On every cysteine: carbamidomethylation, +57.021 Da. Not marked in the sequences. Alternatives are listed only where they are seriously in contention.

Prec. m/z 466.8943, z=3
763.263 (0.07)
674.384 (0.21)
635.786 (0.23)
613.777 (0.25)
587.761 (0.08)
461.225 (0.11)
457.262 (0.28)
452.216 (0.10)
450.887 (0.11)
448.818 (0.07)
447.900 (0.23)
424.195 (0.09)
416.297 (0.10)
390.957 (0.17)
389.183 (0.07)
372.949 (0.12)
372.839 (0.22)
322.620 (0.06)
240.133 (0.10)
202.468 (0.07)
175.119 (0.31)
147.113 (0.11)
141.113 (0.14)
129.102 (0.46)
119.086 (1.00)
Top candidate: KKADSMGDDIYR
Confidence in the match: 0.90
Elemental formula: C58H95N17O21S
Calculated mass: 1397.6609 Da
Intensity explained: 25%
Bond coverage: 3 of 11
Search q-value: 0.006
Protein's organism: Bacillus atrophaeus
Observed mass: 1397.661 Da
Peak labels: 129.102 is b2^2, 175.119 is y1, 424.195 is y11^3, 461.225 is precursor-NH3^3, 635.786 is y11^2

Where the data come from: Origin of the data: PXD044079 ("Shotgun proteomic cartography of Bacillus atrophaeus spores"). Taxonomy: Bacillus atrophaeus ATCC 9372. Sample details: strain: ATCC 9372; material: spores; extract: SDS-PAGE single band, trypsin digest. Digestion: trypsin. Measurements were performed with Q Exactive HF as the instrument.